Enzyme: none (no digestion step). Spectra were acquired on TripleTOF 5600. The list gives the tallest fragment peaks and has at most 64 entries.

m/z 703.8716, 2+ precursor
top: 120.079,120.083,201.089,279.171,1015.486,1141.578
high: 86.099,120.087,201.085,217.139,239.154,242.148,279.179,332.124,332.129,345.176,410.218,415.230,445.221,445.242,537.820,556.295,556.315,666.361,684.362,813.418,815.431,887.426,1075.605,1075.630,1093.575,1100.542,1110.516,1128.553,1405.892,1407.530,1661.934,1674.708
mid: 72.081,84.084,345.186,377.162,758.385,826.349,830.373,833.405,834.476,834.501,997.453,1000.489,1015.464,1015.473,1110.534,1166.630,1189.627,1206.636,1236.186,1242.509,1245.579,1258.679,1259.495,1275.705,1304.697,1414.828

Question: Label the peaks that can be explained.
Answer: {"y2": 279.171, "y7": 834.476, "y9": 1075.605, "y10": 1206.636, "b2": 201.085, "b3": 332.129, "b7": 758.385, "b8": 887.426, "b9": 1015.486, "b10": 1128.553, "y10-NH3": 1189.627, "imm L/I": 86.099, "imm F": 120.079}

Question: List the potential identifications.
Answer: AEMIQKGEQLFL [0.99]

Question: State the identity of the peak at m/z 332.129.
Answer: m/z 332.129 is b3: the first 3 residues (AEM), charge 1+.